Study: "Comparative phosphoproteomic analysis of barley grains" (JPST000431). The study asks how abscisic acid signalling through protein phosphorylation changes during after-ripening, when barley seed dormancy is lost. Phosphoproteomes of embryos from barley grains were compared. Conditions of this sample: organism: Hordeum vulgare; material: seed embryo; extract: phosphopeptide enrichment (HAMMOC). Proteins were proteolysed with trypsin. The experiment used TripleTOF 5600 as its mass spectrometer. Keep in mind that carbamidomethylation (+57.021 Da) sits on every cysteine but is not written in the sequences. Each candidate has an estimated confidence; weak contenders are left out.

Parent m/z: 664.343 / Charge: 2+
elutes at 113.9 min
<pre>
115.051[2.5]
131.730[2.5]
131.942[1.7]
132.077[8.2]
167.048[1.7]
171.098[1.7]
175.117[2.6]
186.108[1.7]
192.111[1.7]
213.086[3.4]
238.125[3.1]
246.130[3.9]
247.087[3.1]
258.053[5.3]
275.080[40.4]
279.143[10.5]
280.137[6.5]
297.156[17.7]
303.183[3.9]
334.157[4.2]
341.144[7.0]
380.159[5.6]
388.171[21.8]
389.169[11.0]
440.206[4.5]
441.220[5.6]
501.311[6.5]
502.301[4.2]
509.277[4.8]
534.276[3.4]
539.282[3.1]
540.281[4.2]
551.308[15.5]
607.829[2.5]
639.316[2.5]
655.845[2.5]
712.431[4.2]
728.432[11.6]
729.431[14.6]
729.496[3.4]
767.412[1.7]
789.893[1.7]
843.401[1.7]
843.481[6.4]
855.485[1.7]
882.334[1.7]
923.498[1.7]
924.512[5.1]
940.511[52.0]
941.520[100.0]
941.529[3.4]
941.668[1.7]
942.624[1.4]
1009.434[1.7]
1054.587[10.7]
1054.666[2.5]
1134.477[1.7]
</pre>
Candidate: NCIPDQVVVQR
Probability correct: 0.50
Other candidates: NCLPDQVVVQR, 0.50
Identified fragments, taking the likeliest candidate: {"175.117": "y1+", "247.087": "a2+", "258.053": "b2-NH3+", "275.080": "b2+", "303.183": "y2+", "341.144": "PDQ internal", "388.171": "b3+", "501.311": "y4+", "539.282": "PDQVV internal", "728.432": "y6+", "843.481": "y7+", "923.498": "y8-NH3+", "940.511": "y8+"}